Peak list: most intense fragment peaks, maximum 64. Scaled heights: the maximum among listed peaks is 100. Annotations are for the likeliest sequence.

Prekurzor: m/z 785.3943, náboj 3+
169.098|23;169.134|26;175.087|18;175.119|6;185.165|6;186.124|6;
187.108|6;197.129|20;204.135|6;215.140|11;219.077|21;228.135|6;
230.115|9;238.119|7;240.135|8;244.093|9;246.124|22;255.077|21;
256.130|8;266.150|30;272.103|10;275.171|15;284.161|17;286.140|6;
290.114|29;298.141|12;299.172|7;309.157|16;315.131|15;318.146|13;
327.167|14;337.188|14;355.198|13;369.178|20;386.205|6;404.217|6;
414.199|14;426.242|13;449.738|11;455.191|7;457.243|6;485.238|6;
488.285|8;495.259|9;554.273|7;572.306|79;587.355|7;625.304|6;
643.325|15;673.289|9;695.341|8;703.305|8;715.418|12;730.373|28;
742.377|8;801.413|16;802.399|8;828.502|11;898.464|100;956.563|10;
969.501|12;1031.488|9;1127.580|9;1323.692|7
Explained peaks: 204.135 [y2 +GK], 275.171 [y3 +A], 404.217 [y4 +E], 572.306 [y6 +PA], 730.373 [y8 +SA], 801.413 [y9 +A], 898.464 [y10 +P], 449.738 [y10²⁺], 969.501 [y11 +A], 1127.580 [y13 +SA], 1323.692 [y15 +PV], 290.114 [b2 +AW[Dioxidation]], 703.305 [b7], 1031.488 [b11], 186.124 [y2-H2O], 187.108 [y2-NH3], 386.205 [y4-H2O], 457.243 [y5-H2O], 272.103 [b2-H2O], 228.135 [int. GAV], 230.115 [int. SAA], 238.119 [int. PAS-H2O], 240.135 [int. AAP], 244.093 [int. DAG], 256.130 [int. PAS], 266.150 [int. PVS-H2O], 284.161 [int. PVS], 286.140 [int. VDA], 298.141 [int. PAE], 299.172 [int. AGAV], 315.131 [int. DAGA], 327.167 [int. SAAP], 355.198 [int. APVS], 369.178 [int. APAE], 495.259 [int. PASAPA]
Plausible peptides:
1. AW[Dioxidation]VDAGAVSAAPVSAAPASAPAEAGK (40%)

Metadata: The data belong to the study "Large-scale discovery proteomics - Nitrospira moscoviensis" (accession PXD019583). The sample is from Nitrospira moscoviensis. Experimental condition: strain: M-1; genome: NZ_CP011801.1; material: cells; medium: NOB mineral salts medium with nitrite; setting: membrane bioreactor, steady state; extract: membrane protein fraction (DDM solubilised). The protease here was trypsin. For these measurements the instrument was Q Exactive.